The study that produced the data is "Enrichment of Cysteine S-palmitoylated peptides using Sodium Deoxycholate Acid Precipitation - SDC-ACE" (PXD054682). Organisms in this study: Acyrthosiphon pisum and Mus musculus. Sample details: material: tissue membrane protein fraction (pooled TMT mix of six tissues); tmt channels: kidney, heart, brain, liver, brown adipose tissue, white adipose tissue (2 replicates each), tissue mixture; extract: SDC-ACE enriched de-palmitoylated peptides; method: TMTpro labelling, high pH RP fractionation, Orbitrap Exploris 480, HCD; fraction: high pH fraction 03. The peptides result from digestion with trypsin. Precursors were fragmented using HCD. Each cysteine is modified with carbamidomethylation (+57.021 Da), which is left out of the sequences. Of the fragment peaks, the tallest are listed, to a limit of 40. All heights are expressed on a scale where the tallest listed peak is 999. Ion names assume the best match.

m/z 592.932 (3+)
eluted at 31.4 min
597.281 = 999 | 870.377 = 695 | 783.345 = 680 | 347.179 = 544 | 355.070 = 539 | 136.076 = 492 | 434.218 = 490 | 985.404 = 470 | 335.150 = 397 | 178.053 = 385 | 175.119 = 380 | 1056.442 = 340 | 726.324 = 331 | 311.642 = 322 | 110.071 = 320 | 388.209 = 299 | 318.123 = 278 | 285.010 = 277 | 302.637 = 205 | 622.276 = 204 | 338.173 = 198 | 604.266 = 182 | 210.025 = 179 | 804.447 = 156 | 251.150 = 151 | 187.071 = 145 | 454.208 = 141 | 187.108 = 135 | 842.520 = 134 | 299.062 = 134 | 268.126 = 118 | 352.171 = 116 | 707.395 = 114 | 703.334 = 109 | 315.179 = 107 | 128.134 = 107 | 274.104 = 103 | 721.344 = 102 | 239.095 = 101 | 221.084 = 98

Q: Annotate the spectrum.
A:
175.119 → y1
335.150 → y2
434.218 → y3
597.281 → y4
726.324 → y5
783.345 → y6
870.377 → y7
985.404 → y8
1056.442 → y9
251.150 → b2
388.209 → b3
268.126 → b4++
622.276 → b5
311.642 → b5++
721.344 → b6
454.208 → b8++
318.123 → y2-NH3
604.266 → b5-H2O
302.637 → b5-H2O++
703.334 → b6-H2O
352.171 → b6-H2O++
187.071 → int(AD)
187.108 → int(SV)
274.104 → int(ADS)
110.071 → Imm-H
136.076 → Imm-Y

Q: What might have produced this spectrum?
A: LHHM(+15.99)SVADSGEYVCR, 0.99